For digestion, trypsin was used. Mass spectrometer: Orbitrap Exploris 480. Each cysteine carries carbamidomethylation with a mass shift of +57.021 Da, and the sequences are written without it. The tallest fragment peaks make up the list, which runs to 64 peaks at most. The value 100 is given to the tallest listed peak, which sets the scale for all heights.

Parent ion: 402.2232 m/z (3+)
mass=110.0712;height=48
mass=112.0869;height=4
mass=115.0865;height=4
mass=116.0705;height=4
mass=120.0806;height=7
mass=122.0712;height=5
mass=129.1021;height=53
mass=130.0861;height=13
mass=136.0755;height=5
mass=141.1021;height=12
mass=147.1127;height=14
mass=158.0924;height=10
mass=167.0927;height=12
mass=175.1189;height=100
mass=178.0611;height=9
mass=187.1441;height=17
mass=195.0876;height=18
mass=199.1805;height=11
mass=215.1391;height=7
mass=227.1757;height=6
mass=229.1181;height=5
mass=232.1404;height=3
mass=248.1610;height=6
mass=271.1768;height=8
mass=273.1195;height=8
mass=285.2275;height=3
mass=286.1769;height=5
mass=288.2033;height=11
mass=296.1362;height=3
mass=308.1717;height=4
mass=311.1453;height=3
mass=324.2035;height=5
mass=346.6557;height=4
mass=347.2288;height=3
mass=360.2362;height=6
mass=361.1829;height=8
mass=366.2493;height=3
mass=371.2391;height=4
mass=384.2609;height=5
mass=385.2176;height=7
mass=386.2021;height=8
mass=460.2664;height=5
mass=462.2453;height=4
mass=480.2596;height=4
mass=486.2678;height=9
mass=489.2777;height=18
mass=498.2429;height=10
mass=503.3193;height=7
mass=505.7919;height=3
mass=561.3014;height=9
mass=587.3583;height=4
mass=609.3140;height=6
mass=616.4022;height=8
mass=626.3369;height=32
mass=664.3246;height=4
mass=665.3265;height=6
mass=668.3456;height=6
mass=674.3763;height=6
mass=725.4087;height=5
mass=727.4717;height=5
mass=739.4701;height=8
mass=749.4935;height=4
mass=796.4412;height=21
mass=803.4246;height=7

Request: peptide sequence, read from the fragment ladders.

The precursor m/z of 402.2232 at charge 3+ translates to a neutral mass of 1203.648 Da.

y series, reading in from the C-terminus, initial value water plus a proton (19.018):
y1 147.1127: +128.0949 = K
y3 360.2362: +213.1235 = possibly G + R, or N + V
y4 489.2777: +129.0415 = E
y5 626.3369: +137.0592 = H
y6 725.4087: +99.0718 = V
y7 796.4412: +71.0325 = A
From the end of the y ladder to the whole peptide (MH+): 408.21 = residues not identified by this step

b ladder from the N-terminus, baseline proton = 1.007:
b2 195.0876: +194.0803 = possibly G + H
b3 296.1362: +101.0486 = T
b5 480.2596: +184.1234 = possibly A + L/I

Given the precursor mass, the b ion at 296.1362 and the y ion at 796.4412 break bonds that are 113.08 apart: L/I

Together the steps give [194.0803 Da]TLAVHE[213.1235 Da]K, with each open stretch written as its mass. Any L could be I.

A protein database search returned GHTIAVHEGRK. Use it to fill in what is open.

Gap 194.0803 -> GH (194.080)
Gap 213.1235 -> GR (213.123)
The whole peptide comes to 1203.647 Da, against 1203.648 measured.

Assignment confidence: very strong, 99%
Ions assigned:
| m/z | ion |
|---|---|
| 110.07 | immonium H |
| 112.09 | immonium R-NH3 |
| 129.10 | y1-H2O |
| 130.09 | y1-NH3 |
| 147.11 | y1 |
| 167.09 | a2 |
| 195.09 | b2 |
| 286.18 | internal TIA |
| 296.14 | b3 |
| 308.17 | internal AVH |
| 360.24 | y3 |
| 462.25 | b5-H2O |
| 480.26 | b5 |
| 489.28 | y4 |
| 505.79 | y9²⁺ |
| 609.31 | y5-NH3 |
| 626.34 | y5 |
| 725.41 | y6 |
| 796.44 | y7 |